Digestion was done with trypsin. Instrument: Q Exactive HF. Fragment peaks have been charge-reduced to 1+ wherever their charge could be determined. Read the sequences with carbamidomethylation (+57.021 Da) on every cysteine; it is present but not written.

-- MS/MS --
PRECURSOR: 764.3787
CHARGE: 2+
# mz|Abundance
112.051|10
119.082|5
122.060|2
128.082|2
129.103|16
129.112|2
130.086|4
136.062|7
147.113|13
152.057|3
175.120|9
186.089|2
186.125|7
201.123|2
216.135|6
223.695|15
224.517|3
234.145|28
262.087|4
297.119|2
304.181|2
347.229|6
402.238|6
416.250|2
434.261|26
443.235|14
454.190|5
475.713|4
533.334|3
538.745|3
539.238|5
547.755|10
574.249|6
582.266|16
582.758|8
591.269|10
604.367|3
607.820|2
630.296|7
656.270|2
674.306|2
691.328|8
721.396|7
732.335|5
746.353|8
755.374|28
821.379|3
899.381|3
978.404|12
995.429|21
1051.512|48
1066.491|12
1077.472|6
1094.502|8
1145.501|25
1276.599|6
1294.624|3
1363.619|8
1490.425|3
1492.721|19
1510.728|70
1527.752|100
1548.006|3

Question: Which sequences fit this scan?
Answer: {"QGESDRHNAVSLSK": "99%"}

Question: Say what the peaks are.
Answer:
y1 147.11
y2 234.15
y3 347.23
y4 434.26
y5 533.33
y6 604.37
b2 186.09
b9 995.43
b10 1094.50
b10(2+) 547.76
b11(2+) 591.27
b12 1294.62
b13(2+) 691.33
y1-H2O 129.10
y1-NH3 130.09
y2-H2O 216.14
y4-H2O 416.25
b3-H2O 297.12
b6-NH3 656.27
b8-NH3(2+) 454.19
b9-NH3 978.40
b10-NH3 1077.47
b10-H2O(2+) 538.75
b10-NH3(2+) 539.24
b11-H2O(2+) 582.27
b11-NH3(2+) 582.76
b12-H2O 1276.60
p-H2O(2+) 755.37
p 1527.75

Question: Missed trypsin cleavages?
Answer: 1, located after R6.

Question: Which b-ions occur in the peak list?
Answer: b2, b9, b10, b11, b12 and b13.

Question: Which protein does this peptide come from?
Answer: Nucleolar GTP-binding protein 1 (NOG1, Q02892, Saccharomyces cerevisiae), residues 619 to 632.